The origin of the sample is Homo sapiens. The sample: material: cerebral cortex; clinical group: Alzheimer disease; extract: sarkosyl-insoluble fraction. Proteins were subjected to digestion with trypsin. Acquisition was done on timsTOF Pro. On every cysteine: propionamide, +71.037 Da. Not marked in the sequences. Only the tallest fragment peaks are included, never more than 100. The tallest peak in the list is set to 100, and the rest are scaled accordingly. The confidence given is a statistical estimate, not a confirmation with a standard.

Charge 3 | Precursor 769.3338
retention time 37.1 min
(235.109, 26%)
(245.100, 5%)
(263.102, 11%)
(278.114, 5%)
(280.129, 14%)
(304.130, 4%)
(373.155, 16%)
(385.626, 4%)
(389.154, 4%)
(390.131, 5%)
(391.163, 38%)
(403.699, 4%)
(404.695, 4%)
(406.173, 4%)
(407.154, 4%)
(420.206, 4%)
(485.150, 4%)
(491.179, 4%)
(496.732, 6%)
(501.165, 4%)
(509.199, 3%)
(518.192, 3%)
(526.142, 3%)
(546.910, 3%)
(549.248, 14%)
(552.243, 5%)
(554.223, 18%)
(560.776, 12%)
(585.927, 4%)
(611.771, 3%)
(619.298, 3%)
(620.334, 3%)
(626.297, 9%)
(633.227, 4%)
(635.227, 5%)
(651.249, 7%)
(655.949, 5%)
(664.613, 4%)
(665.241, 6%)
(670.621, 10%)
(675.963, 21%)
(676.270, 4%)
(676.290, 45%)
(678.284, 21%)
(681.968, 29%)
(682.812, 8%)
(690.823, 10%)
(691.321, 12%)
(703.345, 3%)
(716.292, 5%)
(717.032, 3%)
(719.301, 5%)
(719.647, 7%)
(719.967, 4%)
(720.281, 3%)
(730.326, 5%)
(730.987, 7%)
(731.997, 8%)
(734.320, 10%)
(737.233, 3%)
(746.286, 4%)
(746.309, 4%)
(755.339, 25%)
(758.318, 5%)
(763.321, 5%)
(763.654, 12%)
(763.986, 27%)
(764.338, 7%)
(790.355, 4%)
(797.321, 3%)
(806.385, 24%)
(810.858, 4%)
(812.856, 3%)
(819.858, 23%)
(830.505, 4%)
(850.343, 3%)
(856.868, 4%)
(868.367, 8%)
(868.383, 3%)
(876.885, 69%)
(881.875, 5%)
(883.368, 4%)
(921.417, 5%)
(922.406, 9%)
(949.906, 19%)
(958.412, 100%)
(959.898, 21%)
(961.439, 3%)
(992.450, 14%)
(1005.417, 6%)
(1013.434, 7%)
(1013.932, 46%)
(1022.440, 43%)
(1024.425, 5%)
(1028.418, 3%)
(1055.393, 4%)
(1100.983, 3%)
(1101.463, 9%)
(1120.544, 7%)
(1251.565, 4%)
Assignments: 235.109 -> a2, 263.102 -> b2, 278.114 -> int. YN, 373.155 -> b3-H2O, 390.131 -> int. EEM, 391.163 -> b3, 403.699 -> y6++, 406.173 -> int. QYN, 407.154 -> int. YNE, 420.206 -> y3, 496.732 -> y8++, 549.248 -> y4, 554.223 -> b4, 560.776 -> y9++, 626.297 -> y10++, 651.249 -> b5-NH3, 678.284 -> y5, 681.968 -> y16+++, 690.823 -> y11++, 691.321 -> y11++ M+1, 730.987 -> y17+++, 755.339 -> y12++, 763.321 -> parent-H2O+++, 763.654 -> parent-NH3+++, 763.986 -> parent-NH3+++ M+1, 797.321 -> b6, 806.385 -> y6, 810.858 -> y13-H2O++, 819.858 -> y13++, 868.367 -> y14-NH3++, 876.885 -> y14++, 921.417 -> y7, 949.906 -> y15-NH3++, 958.412 -> y15++, 992.450 -> y8, 1013.434 -> y16-H2O++, 1013.932 -> y16-NH3++, 1022.440 -> y16++, 1055.393 -> b8, 1120.544 -> y9, 1251.565 -> y10
Top hit: DFQYNEEEMKADKEEMNR (0.99)
Explained intensity: 67%; Bonds covered: 15 of 17; From protein: V-type proton ATPase subunit C 1 (ATP6V1C1, P21283); Precursor neutral mass: 2304.980 Da